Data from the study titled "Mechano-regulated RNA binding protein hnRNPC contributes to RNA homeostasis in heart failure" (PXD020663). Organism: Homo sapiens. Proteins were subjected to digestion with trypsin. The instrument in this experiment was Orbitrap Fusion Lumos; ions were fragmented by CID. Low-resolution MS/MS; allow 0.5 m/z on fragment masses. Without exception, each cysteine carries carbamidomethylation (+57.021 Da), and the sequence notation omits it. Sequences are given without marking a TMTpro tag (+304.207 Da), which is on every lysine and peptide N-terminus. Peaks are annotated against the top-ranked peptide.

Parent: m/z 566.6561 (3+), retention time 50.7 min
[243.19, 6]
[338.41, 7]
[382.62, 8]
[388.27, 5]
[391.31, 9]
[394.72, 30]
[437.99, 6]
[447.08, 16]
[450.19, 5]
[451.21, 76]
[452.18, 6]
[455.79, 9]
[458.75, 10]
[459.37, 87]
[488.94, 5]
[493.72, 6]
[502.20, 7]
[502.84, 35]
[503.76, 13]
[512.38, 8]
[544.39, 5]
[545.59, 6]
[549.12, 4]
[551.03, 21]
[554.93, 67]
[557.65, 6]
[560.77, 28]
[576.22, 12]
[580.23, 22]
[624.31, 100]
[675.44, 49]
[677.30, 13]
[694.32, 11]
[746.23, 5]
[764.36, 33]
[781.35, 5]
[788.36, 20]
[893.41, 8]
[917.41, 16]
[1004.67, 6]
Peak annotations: y1 +K = 451.21 | y2 +E = 580.23 | y3 +N = 694.32 | y4 +S = 781.35 | y4²⁺ = 391.31 | y5²⁺ +E = 455.79 | y6²⁺ +L = 512.38 | b3 +N[+0.9840]GV = 576.22 | b4 +V = 675.44 | b5 +L = 788.36 | b5²⁺ = 394.72 | b6 +E = 917.41 | b6²⁺ = 459.37 | b7²⁺ +S = 502.84 | b9²⁺ +NE = 624.31 | y3-NH3 = 677.30 | y4-NH3 = 764.36 | y5-NH3 = 893.41 | b6-H2O²⁺ = 450.19 | b7-H2O²⁺ = 493.72 | prec-H2O³⁺ = 560.77 | y1+i = 452.18
Proposed peptide: N[+0.9840]GVVLESNEK, 95%
Matched intensity: 74%
From protein: Titin (TTN, Q8WZ42)